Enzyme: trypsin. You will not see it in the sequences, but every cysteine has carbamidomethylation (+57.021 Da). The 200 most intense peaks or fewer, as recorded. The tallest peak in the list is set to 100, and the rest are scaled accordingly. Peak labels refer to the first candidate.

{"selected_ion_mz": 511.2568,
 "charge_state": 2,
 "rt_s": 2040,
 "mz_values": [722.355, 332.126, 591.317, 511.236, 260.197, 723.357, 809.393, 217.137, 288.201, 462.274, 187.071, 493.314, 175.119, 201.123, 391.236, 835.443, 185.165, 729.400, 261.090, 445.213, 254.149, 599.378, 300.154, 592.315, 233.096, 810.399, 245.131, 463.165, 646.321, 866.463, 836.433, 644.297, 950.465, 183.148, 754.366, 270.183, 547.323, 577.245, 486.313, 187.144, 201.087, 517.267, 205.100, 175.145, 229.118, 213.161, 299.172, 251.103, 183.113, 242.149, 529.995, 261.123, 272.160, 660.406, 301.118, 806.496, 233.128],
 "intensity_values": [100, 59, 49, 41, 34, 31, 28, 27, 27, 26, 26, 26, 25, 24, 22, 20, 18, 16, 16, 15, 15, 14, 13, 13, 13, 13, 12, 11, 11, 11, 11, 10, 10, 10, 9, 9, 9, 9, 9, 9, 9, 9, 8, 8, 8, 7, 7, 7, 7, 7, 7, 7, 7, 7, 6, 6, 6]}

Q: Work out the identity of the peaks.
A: 260.197 [y2], 391.236 [y3], 462.274 [y4], 591.317 [y5], 722.355 [y6], 835.443 [y7], 950.465 [y8], 187.071 [b2], 300.154 [b3], 272.160 [a3], 332.126 [internal-MEA], 445.213 [internal-IMEA], 463.165 [internal-MEAM], 592.315 [y5 iso1], 723.357 [y6 iso1]

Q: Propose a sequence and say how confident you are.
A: ADIMEAMLK
How sure: 99%